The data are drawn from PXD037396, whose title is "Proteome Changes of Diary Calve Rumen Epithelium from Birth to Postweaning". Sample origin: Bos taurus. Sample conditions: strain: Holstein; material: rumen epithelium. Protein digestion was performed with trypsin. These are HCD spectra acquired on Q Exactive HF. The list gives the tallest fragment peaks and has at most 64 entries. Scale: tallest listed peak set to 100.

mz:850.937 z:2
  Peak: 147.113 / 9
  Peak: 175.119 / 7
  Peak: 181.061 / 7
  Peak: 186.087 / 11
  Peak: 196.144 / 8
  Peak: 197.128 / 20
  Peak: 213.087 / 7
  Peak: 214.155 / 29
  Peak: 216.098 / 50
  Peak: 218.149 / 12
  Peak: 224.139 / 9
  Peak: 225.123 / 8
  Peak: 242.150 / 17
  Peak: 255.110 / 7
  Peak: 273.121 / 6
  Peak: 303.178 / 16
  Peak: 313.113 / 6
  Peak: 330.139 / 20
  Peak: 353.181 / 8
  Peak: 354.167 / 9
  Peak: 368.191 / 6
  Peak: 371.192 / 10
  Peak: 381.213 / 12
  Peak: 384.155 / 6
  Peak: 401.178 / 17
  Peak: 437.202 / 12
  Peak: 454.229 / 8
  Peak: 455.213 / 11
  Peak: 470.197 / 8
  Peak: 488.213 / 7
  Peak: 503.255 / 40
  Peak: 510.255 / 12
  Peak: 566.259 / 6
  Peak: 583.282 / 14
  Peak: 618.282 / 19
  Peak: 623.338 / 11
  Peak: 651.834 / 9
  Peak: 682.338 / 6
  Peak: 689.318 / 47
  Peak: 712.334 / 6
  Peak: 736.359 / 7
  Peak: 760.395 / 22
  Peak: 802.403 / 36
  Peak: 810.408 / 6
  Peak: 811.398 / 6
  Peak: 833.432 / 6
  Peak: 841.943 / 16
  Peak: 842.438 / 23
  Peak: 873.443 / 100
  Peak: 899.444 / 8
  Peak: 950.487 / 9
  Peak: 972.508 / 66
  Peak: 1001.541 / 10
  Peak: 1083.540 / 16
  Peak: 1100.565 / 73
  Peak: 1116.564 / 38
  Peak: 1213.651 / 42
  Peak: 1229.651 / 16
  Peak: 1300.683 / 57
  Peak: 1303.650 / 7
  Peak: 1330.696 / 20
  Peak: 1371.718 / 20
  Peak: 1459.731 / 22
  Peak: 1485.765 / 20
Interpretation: SQNASLQVAIADAEQR
Conf.: confident
Chemical formula: C69H117N23O27
Monoisotopic mass: 1699.8489 Da
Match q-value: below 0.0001
From protein: Keratin, type II cytoskeletal 78 (KRT78, A6QNX5)
Organism: Bos taurus
Observed mass: 1699.859 Da
Labelled peaks: 175.119 -> y1, 303.178 -> y2, 503.255 -> y4, 618.282 -> y5, 689.318 -> y6, 802.403 -> y7, 873.443 -> y8, 972.508 -> y9, 1100.565 -> y10, 1213.651 -> y11, 1300.683 -> y12, 1371.718 -> y13, 1485.765 -> y14, 216.098 -> b2, 330.139 -> b3, 401.178 -> b4, 488.213 -> b5, 1083.540 -> y10-17, 313.113 -> b3-17, 384.155 -> b4-17, 470.197 -> b5-18, 583.282 -> b6-18, 810.408 -> b8-18, 811.398 -> b8-17, 186.087 -> int. NA, 214.155 -> int. LQ-28, 242.150 -> int. LQ, 255.110 -> int. NAS-18, 273.121 -> int. NAS, 371.192 -> int. AIAD